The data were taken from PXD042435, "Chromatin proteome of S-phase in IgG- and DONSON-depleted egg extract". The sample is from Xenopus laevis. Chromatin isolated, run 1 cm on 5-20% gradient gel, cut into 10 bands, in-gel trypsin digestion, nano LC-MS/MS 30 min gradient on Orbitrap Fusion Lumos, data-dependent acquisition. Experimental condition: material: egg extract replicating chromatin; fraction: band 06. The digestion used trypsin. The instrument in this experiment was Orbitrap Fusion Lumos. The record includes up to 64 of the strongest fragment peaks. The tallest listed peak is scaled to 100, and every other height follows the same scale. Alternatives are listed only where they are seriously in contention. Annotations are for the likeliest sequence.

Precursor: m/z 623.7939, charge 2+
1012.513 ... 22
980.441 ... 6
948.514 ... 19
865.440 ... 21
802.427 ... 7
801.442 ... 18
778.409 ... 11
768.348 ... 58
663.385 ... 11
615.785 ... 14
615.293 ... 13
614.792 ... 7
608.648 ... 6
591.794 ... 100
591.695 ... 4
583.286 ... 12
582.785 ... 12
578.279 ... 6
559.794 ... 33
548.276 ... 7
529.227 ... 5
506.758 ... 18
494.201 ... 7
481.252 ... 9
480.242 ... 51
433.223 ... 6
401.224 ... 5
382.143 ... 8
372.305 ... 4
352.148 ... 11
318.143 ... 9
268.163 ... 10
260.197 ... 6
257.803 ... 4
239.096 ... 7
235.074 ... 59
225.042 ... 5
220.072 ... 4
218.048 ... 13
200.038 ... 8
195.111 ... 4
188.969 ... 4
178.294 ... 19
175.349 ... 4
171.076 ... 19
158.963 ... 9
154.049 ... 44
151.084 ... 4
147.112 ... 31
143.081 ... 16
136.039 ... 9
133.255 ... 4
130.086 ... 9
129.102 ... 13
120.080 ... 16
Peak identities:
147.112	y1 +K
260.197	y2 +I
663.385	y5 +KQM[Oxidation]
778.409	y6 +D
865.440	y7 +S
433.223	y7(2+)
1012.513	y8 +F
506.758	y8(2+)
235.074	b2 +SM[Oxidation]
382.143	b3 +F
494.201	b8(2+)
129.102	y1-18
130.086	y1-17
801.442	y7-64
401.224	y7-64(2+)
948.514	y8-64
171.076	b2-64
318.143	b3-64
591.794	parent-64(2+)
614.792	parent-18(2+)
120.080	imm. F
Potential peptides:
- SM[Oxidation]FSDKQM[Oxidation]IK | 99%
Mods: oxidation on M2 and oxidation on M8; Molecular formula: C52H87N13O18S2; Theoretical neutral mass: 1245.5733 Da; Precursor mass error: -0.1 ppm; Intensity explained: 49%; Stretches of unproven order: S1-M2, K6-M8